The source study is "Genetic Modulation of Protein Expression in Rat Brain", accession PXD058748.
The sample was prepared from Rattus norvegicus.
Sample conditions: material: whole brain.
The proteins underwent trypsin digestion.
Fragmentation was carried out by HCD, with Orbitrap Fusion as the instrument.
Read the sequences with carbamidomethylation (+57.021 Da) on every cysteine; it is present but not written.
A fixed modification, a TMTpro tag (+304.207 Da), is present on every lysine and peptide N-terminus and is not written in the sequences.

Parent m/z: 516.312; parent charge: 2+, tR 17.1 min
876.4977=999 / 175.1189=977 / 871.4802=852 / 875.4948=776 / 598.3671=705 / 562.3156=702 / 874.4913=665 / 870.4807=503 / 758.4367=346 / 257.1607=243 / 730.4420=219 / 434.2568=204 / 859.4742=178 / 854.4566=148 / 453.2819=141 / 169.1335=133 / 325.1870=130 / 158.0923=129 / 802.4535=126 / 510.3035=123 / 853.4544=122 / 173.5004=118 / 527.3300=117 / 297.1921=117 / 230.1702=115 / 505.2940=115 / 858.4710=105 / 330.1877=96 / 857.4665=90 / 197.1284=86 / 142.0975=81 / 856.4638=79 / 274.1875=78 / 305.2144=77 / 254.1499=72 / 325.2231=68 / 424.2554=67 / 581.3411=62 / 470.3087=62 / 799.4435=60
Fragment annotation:
- 175.1189: y1 +R
- 274.1875: y2 +V
- 470.3087: y4 +PV
- 527.3300: y5 +G
- 598.3671: y6 +A
- 434.2568: b1 +E
- 505.2940: b2 +A
- 562.3156: b3 +G
- 758.4367: b5 +PV
- 158.0923: y1-17
- 257.1607: y2-17
- 453.2819: y4-17
- 510.3035: y5-17
- 581.3411: y6-17
- 730.4420: a5
- 254.1499: int(GPV)
- 325.1870: int(AGPV)
- 305.2144: tag ion
Sequences that fit: {"EAGPVVR": 0.99}
Modified residues: only the fixed ones; Molecular formula: C39[13C]7H79N11[15N]2O13; Intensity explained: 45%; Protein match: Disks large homolog 3 (Dlg3, Q62936); Taxon: Rattus norvegicus; Residues whose order the peaks leave open: P4-V5